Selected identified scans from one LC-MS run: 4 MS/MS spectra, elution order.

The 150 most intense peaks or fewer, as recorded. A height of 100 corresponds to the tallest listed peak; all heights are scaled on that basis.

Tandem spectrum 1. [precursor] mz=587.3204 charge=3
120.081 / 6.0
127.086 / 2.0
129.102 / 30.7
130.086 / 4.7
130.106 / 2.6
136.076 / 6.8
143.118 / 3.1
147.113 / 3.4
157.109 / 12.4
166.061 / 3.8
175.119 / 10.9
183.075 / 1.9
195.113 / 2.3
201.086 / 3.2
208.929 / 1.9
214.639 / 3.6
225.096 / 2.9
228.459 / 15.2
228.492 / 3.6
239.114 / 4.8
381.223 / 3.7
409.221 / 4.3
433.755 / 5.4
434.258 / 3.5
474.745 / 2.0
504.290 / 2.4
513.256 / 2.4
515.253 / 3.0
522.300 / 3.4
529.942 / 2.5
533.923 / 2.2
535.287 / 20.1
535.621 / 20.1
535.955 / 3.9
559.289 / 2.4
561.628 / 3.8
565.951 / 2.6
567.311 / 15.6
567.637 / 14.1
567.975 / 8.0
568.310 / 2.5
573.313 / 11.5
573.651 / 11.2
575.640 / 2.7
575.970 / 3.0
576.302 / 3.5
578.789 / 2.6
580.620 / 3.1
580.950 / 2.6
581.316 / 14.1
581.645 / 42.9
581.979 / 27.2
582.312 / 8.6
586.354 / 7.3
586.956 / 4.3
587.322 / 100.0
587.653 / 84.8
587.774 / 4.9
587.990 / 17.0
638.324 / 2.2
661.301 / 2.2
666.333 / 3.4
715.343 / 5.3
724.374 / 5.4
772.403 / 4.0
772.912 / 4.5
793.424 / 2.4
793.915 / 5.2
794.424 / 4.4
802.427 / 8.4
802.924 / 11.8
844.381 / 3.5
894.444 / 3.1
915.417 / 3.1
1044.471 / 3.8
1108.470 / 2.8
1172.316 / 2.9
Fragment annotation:
175.119,y1+
433.755,y8++
802.427,y14++
535.287,y14+++
666.333,b5+
894.444,b7+
638.324,b11++
793.424,b14++
157.109,y1-H2O+
793.915,y14-NH3++
581.316,prec-H2O+++
581.645,prec-NH3+++
587.322,prec+++
434.258,y8++ M+1
535.621,y14+++ M+1
535.955,y14+++ M+2
581.979,prec-NH3+++ M+1
582.312,prec-NH3+++ M+2
587.653,prec+++ M+1
587.990,prec+++ M+2
802.924,y14++ M+1
Peptide candidates:
  RPPWEVEGARPRPGR, probability 90%

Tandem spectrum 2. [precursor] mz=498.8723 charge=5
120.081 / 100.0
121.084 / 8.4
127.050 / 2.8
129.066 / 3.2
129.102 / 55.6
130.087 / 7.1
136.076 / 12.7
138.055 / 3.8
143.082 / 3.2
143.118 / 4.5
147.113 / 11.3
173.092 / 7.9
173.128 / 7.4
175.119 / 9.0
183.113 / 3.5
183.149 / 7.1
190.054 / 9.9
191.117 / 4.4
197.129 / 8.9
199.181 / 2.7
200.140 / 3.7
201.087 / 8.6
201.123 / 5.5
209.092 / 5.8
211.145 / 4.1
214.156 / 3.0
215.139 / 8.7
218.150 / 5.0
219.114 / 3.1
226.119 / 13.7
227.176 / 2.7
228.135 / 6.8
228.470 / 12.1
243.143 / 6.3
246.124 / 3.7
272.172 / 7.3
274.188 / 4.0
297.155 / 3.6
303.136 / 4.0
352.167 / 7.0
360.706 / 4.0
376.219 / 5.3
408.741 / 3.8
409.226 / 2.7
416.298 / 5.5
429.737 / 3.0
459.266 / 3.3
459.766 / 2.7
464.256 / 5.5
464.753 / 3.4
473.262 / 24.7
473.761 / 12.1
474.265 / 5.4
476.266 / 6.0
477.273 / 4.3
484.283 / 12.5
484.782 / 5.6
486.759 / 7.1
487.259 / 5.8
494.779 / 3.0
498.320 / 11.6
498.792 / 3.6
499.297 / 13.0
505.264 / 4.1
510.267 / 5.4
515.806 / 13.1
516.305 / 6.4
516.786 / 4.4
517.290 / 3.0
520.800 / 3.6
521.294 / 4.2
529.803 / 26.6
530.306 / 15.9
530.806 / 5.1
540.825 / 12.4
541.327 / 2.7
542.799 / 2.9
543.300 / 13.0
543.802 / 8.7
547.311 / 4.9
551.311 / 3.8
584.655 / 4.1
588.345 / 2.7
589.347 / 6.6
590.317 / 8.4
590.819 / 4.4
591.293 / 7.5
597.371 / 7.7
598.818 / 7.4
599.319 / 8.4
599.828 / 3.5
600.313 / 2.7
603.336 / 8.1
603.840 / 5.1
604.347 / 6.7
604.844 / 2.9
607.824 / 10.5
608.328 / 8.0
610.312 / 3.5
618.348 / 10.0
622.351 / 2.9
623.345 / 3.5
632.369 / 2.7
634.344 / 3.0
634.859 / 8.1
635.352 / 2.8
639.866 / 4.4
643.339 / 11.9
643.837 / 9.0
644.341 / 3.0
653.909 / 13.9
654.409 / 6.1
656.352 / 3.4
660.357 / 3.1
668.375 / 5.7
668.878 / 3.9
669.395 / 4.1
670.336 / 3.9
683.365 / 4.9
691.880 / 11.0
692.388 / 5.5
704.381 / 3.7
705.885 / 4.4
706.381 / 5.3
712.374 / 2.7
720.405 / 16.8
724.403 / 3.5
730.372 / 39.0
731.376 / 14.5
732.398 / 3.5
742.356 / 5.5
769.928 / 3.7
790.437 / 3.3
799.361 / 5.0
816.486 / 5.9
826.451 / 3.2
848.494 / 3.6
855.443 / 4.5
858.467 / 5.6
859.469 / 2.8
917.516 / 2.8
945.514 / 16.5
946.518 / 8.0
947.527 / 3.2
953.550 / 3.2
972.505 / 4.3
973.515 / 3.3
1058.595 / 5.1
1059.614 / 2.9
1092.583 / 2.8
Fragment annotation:
147.113,y1+
218.150,y2+
376.219,y4+
505.264,y5+
730.372,y7+
858.467,y8+
429.737,y8++
972.505,y9+
486.759,y9++
543.300,y10++
607.824,y11++
643.339,y12++
408.741,b7++
945.514,b8+
473.262,b8++
1058.595,b9+
529.803,b9++
603.336,b10++
129.102,y1-H2O+
130.087,y1-NH3+
200.140,y2-H2O+
201.123,y2-NH3+
598.818,y11-H2O++
634.344,y12-H2O++
464.256,b8-H2O++
520.800,b9-H2O++
521.294,b9-NH3++
1092.583,b19-H2O++
917.516,a8+
143.082,internal AA
173.092,internal AE-CO
183.149,internal PL-CO
191.117,internal FA-CO
201.087,internal AE
211.145,internal PL
219.114,internal FA
226.119,internal PQ
228.135,internal LN
243.143,internal NK
120.081,imm. F
121.084,imm. F M+1
473.761,b8++ M+1
474.265,b8++ M+2
487.259,y9++ M+1
530.306,b9++ M+1
530.806,b9++ M+2
543.802,y10++ M+1
599.319,y11-H2O++ M+1
603.840,b10++ M+1
604.347,b10++ M+2
604.844,b10++ M+3
608.328,y11++ M+1
643.837,y12++ M+1
644.341,y12++ M+2
731.376,y7+ M+1
859.469,y8+ M+1
946.518,b8+ M+1
947.527,b8+ M+2
973.515,y9+ M+1
Peptide candidates:
  KFRPLSSELFAELNKPQESAAK, probability 99%

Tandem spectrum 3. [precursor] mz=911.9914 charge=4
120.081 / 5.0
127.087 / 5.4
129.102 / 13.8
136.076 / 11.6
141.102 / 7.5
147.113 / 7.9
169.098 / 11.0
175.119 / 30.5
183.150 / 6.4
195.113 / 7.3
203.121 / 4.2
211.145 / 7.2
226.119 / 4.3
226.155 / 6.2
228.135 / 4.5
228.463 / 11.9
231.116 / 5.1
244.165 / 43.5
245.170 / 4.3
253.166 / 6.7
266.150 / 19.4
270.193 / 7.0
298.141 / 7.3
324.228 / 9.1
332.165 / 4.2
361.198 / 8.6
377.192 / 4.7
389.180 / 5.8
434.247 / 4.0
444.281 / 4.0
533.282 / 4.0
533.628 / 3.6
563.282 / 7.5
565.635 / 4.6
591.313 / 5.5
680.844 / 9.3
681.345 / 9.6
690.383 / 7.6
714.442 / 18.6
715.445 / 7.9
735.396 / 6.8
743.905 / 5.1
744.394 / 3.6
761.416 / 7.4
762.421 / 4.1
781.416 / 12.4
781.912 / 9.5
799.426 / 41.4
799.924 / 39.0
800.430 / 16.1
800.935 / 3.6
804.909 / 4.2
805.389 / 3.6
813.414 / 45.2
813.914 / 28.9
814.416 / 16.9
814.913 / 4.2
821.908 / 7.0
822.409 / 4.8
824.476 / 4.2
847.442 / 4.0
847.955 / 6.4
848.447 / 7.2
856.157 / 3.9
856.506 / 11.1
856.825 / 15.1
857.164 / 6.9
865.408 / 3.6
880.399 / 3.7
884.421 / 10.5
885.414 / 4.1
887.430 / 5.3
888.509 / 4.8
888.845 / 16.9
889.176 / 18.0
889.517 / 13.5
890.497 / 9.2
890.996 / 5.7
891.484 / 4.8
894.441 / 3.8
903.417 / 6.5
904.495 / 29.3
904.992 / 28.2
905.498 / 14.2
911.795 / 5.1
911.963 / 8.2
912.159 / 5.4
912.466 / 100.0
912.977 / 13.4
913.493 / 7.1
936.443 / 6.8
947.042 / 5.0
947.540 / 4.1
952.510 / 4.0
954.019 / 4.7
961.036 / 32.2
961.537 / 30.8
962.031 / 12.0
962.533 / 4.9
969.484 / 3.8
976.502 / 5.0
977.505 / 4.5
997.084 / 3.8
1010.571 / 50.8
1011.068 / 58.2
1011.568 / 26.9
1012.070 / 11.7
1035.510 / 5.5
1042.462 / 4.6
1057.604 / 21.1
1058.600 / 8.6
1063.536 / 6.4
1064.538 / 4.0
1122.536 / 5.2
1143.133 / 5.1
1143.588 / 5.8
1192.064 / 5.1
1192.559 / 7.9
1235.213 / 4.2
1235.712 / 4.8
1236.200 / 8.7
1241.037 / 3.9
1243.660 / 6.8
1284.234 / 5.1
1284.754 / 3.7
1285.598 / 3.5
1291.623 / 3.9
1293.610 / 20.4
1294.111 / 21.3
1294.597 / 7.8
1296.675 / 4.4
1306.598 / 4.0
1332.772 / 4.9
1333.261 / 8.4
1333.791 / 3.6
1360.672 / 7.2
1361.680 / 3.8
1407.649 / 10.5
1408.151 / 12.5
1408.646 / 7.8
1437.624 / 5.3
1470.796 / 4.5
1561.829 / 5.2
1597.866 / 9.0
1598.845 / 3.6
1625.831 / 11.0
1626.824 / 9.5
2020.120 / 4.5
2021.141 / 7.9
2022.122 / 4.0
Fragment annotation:
147.113,y1+
244.165,y2+
444.281,y4+
591.313,y5+
690.383,y6+
761.416,y7+
976.502,y9+
1063.536,y10+
1360.672,y13+
680.844,y13++
1625.831,y16+
813.414,y16++
270.193,b2+
714.442,b6+
735.396,b14++
1597.866,b15+
799.426,b15++
533.282,b15+++
847.955,b16++
565.635,b16+++
904.495,b17++
961.036,b18++
2020.120,b19+
1010.571,b19++
1143.133,b22++
890.497,b26+++
129.102,y1-H2O+
226.155,y2-H2O+
744.394,y7-NH3+
1296.675,y13-CH4SO+
1561.829,y16-CH4SO+
781.416,y16-CH4SO++
804.909,y16-NH3++
253.166,b2-NH3+
127.087,b2-NH3++
175.119,b3-H2O++
952.510,b18-NH3++
141.102,internal PA-CO
169.098,internal PA
183.150,internal LP-CO
195.113,internal PP
211.145,internal LP
226.119,internal QP
266.150,internal PPA
298.141,internal PAE
324.228,internal PLL
563.282,internal PPAPAE
245.170,y2+ M+1
681.345,y13++ M+1
715.445,b6+ M+1
762.421,y7+ M+1
781.912,y16-CH4SO++ M+1
799.924,b15++ M+1
800.430,b15++ M+2
800.935,b15++ M+3
813.914,y16++ M+1
814.416,y16++ M+2
814.913,y16++ M+3
904.992,b17++ M+1
905.498,b17++ M+2
961.537,b18++ M+1
962.031,b18++ M+2
962.533,b18++ M+3
977.505,y9+ M+1
1011.068,b19++ M+1
1011.568,b19++ M+2
1012.070,b19++ M+3
1064.538,y10+ M+1
1361.680,y13+ M+1
1626.824,y16+ M+1
Peptide candidates:
  IRPPHLPPTSASSQQPLLVPPAPAESSQAVM[+15.9949]SLPK, probability 99%

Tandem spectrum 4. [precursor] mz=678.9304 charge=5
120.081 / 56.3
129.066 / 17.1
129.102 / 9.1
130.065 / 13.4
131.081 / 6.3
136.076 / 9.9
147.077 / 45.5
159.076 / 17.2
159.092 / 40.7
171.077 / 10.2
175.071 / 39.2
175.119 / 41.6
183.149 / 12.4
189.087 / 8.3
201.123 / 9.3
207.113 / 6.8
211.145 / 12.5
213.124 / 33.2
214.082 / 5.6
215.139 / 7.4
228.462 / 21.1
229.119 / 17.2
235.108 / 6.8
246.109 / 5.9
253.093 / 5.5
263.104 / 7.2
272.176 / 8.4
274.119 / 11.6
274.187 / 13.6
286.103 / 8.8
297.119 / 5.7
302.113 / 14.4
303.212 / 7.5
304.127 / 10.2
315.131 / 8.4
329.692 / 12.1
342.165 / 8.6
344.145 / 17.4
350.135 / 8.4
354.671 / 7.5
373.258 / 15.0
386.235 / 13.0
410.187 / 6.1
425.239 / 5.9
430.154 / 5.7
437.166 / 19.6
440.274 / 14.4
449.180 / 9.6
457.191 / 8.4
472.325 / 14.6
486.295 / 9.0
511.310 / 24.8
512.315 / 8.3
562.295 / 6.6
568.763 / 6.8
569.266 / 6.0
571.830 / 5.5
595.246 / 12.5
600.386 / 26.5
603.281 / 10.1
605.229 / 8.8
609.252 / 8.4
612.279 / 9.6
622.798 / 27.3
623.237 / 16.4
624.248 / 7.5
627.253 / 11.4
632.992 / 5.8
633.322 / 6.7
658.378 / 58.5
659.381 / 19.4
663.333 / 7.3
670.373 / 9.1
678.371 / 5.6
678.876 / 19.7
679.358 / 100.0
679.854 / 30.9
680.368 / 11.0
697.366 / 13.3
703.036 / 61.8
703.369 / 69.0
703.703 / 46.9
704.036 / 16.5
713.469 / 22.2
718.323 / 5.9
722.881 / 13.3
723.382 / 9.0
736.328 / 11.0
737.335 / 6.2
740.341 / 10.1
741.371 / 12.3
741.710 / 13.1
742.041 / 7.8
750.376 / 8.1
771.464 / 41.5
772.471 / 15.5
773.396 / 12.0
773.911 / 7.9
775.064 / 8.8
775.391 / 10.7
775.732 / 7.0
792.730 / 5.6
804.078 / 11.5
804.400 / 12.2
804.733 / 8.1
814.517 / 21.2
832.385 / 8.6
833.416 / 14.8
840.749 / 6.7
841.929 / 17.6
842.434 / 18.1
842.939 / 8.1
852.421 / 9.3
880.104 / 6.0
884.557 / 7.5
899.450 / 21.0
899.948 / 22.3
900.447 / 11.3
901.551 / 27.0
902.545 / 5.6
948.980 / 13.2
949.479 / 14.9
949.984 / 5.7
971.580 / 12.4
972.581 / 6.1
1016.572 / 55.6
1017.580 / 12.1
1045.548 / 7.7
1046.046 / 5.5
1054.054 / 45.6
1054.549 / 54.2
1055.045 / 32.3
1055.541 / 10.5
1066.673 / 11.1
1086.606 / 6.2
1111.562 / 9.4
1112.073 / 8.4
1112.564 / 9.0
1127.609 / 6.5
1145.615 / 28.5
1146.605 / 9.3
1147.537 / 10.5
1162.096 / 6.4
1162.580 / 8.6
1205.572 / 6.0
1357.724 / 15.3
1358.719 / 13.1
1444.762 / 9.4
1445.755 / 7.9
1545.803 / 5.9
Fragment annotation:
175.119,y1+
303.212,y2+
440.274,y3+
511.310,y4+
658.378,y5+
329.692,y5++
771.464,y6+
386.235,y6++
884.557,y7+
971.580,y8+
486.295,y8++
1086.606,y9+
1357.724,y12+
1444.762,y13+
722.881,y13++
1545.803,y14+
773.396,y14++
841.929,y15++
899.450,y16++
948.980,y17++
632.992,y17+++
1054.054,y19++
703.036,y19+++
1111.562,y20++
741.371,y20+++
1162.096,y21++
775.064,y21+++
804.078,y22+++
175.071,b2+
437.166,b4+
623.237,b5+
736.328,b6+
833.416,y15-NH3++
1045.548,y19-NH3++
304.127,b3-H2O+
605.229,b5-H2O+
718.323,b6-H2O+
147.077,a2+
131.081,internal TG-CO
159.076,internal TG
171.077,internal ST-H2O
183.149,internal PL-CO
189.087,internal ST
201.123,internal SL
207.113,internal SF-CO
211.145,internal PL
215.139,internal LT
235.108,internal SF
246.109,internal TGS
253.093,internal DH
263.104,internal FD
274.119,internal DW-CO
302.113,internal DW
350.135,internal SFD
425.239,internal DPLV
449.180,internal FDW
562.295,internal PLVDH
120.081,imm. F
159.092,imm. W
512.315,y4+ M+1
633.322,y17+++ M+1
659.381,y5+ M+1
703.369,y19+++ M+1
703.703,y19+++ M+2
704.036,y19+++ M+3
723.382,y13++ M+1
737.335,b6+ M+1
741.710,y20+++ M+1
742.041,y20+++ M+2
772.471,y6+ M+1
775.391,y21+++ M+1
775.732,y21+++ M+2
842.434,y15++ M+1
842.939,y15++ M+2
899.948,y16++ M+1
900.447,y16++ M+2
949.479,y17++ M+1
949.984,y17++ M+2
972.581,y8+ M+1
1046.046,y19-NH3++ M+1
1054.549,y19++ M+1
1055.045,y19++ M+2
1055.541,y19++ M+3
1112.073,y20++ M+1
1358.719,y12+ M+1
1445.755,y13+ M+1
Peptide candidates:
  SSFDWLTGSSTDPLVDHTSPSSDSLLFAHKR, probability 99%

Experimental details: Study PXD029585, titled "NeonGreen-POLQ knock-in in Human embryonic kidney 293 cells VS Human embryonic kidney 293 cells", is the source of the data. The sample under study is from Homo sapiens. Nuclear extracts (5 mg) immunoprecipitated with mNeonGreen-Trap magnetic agarose beads, on-bead trypsin/LysC digestion, C18 StageTip desalting; label-free nanoLC-MS/MS on Orbitrap Exploris 480. Recorded for this sample: strain: HEK-293T; material: nuclear extract; extract: mNeonGreen-Trap immunoprecipitation. Proteins were cut into peptides with trypsin. For these measurements the instrument was Orbitrap Exploris 480 and fragmentation was done by HCD.